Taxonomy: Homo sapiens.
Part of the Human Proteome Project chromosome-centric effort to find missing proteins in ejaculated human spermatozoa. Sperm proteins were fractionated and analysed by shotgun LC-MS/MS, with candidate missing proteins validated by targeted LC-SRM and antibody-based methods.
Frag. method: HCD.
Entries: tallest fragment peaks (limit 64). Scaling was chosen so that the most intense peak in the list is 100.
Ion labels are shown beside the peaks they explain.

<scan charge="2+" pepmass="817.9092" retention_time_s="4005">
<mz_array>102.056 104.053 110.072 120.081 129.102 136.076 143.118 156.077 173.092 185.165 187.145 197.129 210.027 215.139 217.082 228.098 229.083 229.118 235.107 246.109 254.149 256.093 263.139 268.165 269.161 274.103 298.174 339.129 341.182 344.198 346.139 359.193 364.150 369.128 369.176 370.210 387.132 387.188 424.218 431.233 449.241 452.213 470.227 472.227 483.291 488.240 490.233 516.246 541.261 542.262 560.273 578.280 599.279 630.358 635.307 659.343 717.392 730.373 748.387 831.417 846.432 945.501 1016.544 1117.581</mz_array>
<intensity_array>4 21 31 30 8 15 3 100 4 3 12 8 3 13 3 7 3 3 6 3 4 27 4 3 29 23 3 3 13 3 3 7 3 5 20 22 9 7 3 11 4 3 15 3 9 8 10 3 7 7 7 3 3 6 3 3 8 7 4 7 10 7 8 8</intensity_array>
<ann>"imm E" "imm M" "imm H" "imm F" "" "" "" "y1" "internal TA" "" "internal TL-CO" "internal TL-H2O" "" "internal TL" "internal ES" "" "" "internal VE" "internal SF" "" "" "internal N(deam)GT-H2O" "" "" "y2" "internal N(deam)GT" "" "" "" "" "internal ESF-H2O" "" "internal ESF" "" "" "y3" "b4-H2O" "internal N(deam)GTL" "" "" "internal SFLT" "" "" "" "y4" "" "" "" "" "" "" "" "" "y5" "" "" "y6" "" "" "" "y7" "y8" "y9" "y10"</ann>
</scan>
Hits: {"MN(deam)GTLTAVESFLTIH": "99%"}
Modified residues: deamidation on N2
Formula: C72H115N17O24S
Intensity explained: 66%
Protein match: Saccharopine dehydrogenase-like oxidoreductase (SCCPDH, Q8NBX0)